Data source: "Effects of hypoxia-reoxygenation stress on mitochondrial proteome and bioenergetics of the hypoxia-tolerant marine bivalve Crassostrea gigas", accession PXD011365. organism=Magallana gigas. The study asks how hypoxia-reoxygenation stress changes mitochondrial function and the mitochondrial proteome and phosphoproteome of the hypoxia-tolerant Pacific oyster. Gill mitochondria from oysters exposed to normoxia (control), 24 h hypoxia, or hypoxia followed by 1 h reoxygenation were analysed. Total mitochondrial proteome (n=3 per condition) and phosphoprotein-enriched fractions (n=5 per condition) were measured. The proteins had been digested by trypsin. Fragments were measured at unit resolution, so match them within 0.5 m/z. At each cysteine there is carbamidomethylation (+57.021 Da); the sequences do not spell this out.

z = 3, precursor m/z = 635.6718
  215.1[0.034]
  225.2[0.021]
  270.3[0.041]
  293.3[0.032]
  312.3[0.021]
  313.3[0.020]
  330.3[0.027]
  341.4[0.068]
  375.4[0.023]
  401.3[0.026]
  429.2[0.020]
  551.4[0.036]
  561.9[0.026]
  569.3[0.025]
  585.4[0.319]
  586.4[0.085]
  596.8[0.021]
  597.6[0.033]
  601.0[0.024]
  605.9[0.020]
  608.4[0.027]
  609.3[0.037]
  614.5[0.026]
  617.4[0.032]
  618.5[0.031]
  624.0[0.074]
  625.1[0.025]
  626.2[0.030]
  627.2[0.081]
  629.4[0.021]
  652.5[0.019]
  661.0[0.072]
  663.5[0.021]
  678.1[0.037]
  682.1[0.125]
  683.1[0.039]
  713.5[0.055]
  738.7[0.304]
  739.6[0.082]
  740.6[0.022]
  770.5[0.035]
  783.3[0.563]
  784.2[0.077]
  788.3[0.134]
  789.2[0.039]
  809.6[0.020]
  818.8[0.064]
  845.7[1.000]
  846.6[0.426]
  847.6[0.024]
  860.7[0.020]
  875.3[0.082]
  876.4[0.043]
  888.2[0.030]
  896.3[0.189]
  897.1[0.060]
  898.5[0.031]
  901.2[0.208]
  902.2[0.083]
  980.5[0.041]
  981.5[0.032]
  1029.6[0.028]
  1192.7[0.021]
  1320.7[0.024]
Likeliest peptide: GVLAPLTMDMYQPILSR (99%)
Mods: none | Calculated mass: 1903.9900 Da | Error: +1.9 ppm | Intensity explained: 31% | Bonds covered: 11 of 16 | Protein match: Alpha-aminoadipic semialdehyde synthase, mitochondrial (CGI_10022642, K1Q1Q9) | Position in protein: 875-891 | Organism: Magallana gigas | Order not shown by the fragments: G1-V2, P5-L6, P13-I14, L15-R17
Assignments: 375.4: y_3, 585.4: y_5, 293.3: y_5++, 713.5: y_6, 561.9: y_9++, 627.2: y_10++, 678.1: y_11++, 783.3: y_13++, 875.3: y_15++, 270.3: b_3, 341.4: b_4, 551.4: b_6, 652.5: b_7, 898.5: b_9, 1029.6: b_10, 1192.7: b_11, 596.8: b_11++, 1320.7: b_12, 661.0: b_12++, 586.4: y_5 iso1